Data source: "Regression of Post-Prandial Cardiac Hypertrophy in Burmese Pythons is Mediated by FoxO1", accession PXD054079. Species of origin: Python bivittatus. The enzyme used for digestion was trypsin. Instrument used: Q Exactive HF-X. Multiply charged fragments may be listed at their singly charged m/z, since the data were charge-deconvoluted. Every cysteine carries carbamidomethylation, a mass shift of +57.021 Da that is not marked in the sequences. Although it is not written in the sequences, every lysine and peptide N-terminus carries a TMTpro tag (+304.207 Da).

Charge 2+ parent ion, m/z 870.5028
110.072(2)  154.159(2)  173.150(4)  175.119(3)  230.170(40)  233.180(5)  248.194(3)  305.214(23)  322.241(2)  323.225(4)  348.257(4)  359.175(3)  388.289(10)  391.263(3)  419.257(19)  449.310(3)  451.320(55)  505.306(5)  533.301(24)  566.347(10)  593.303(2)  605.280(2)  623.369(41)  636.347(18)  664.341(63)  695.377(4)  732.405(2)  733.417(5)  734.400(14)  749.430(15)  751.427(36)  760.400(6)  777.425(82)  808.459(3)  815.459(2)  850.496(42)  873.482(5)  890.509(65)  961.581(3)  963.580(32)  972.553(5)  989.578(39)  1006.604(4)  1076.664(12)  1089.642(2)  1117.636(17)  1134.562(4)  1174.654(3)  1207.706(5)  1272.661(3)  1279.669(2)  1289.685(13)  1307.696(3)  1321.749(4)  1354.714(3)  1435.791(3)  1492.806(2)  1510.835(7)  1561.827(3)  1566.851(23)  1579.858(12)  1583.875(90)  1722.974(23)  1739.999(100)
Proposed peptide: NNMIIVQGDK (prob. 99%)
Precursor error: +0.8 ppm
Explained intensity: 74%
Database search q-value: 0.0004
Protein's organism: Python bivittatus
Precursor neutral mass: 1738.991 Da
Residues the ladder does not order: none
Fragment ions: 451.32 y1+, 566.35 y2+, 623.37 y3+, 751.43 y4+, 850.50 y5+, 963.58 y6+, 1076.66 y7+, 1207.71 y8+, 1321.75 y9+, 419.26 b1+, 533.30 b2+, 664.34 b3+, 777.43 b4+, 890.51 b5+, 989.58 b6+, 1117.64 b7+, 1174.65 b8+, 1289.69 b9+, 733.42 y4-H2O+, 734.40 y4-NH3+, 760.40 b4-NH3+, 873.48 b5-NH3+, 972.55 b6-NH3+, 1272.66 b9-NH3+, 391.26 a1+, 505.31 a2+, 636.35 a3+, 749.43 a4+, 961.58 a6+, 1089.64 a7+, 1740.00 prec+, 359.18 internal-NMI, 305.21 intact tag